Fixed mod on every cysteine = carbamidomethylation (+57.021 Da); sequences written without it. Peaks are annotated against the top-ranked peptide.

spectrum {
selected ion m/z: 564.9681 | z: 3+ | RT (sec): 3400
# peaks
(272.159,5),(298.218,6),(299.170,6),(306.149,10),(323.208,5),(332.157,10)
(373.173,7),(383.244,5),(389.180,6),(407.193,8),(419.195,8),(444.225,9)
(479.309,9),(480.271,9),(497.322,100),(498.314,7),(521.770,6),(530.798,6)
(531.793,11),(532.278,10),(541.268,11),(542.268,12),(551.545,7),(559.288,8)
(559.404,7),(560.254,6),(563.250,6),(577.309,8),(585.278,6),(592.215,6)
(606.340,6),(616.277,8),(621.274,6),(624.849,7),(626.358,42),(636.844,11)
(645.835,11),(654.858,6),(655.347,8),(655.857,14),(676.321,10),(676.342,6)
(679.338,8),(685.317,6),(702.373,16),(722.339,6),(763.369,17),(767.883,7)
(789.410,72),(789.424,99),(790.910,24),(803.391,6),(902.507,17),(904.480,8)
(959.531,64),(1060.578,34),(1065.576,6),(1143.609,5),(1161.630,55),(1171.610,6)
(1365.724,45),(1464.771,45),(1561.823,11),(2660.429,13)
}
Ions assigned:
mz,ion
497.322,y4
789.424,y6
959.531,y8
1161.630,y10
1464.771,y13
1365.724,y12
626.358,y5
1060.578,y9
902.507,y7
1561.823,y14-H2O
645.835,y11-H2O++
532.278,b5
480.271,y8++
479.309,y4-H2O
419.195,DVGF internal
904.480,b9
407.193,GFTT internal
559.288,prec-NH3+++
654.858,y11++
530.798,y9++
272.159,TGL internal
323.208,PPK internal
383.244,y3-NH3
1143.609,y10-H2O
Sequences that fit: {"LDVGFTTGLYEPPKR": "secure, 99%"}
Modified residues: none; Precursor mass error: -3.4 ppm; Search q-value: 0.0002; Order not shown by the fragments: L1-D2, P12-R15

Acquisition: Species sampled: Adineta vaga. Sample conditions: material: whole animal soluble protein extract. Enzyme used for proteolysis: trypsin. Spectra were acquired on timsTOF Pro.